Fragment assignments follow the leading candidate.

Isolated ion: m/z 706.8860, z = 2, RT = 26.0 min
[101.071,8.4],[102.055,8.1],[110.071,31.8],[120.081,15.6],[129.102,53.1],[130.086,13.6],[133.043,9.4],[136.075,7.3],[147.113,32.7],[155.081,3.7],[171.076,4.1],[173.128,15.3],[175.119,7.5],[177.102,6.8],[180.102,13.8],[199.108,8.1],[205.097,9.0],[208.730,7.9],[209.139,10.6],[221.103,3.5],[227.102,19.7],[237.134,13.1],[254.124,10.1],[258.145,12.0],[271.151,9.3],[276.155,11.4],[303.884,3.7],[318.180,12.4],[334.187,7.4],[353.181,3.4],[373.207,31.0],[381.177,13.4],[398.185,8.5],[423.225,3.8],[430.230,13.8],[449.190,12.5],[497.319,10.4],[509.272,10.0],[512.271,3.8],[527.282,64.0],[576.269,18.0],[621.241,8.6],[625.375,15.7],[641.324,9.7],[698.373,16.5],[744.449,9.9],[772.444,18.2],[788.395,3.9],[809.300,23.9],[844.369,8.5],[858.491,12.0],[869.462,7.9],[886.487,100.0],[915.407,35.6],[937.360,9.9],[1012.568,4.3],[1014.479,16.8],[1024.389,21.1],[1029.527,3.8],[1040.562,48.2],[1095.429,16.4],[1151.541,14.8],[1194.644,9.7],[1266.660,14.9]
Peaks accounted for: 101.071 is imm. Q; 102.055 is imm. E; 120.081 is imm. F; 129.102 is y1-H2O; 130.086 is y1-NH3; 147.113 is y1; 155.081 is int. PG; 199.108 is int. PE-CO; 227.102 is int. PE; 254.124 is b2-NH3; 258.145 is y2-H2O; 271.151 is b2; 276.155 is y2; 373.207 is y3; 381.177 is int. PGPE; 430.230 is y4; 497.319 is b4; 509.272 is y5-H2O; 512.271 is b9-NH3++; 527.282 is y5; 625.375 is b5; 641.324 is y6; 698.373 is precursor-NH3++; 744.449 is a6; 772.444 is b6; 788.395 is y7; 858.491 is a7; 869.462 is b7-NH3; 886.487 is b7; 1012.568 is a9; 1029.527 is y9; 1040.562 is b9; 1266.660 is b11
Rank 1: NRIIQFNPGPEK [confident]
PTMs: none
Theoretical neutral mass: 1411.7572 Da
Cleavages seen: 10 of 11
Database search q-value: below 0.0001
Protein: Glucosamine-6-phosphate deaminase 1 (GNPDA1, P46926)
Protein's organism: Homo sapiens
Neutral mass: 1411.757 Da

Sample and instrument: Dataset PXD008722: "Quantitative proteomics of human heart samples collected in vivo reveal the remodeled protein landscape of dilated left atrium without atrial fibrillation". The analysed material came from Homo sapiens. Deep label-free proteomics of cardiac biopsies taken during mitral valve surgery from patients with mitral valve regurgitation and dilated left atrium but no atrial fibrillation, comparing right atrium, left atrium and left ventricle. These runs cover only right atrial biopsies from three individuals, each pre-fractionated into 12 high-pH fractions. Recorded for this sample: material: right atrium biopsy; clinical group: mitral valve regurgitation; fraction: 6. Cleavage enzyme: trypsin. MS instrument: Q Exactive | fragmentation: HCD.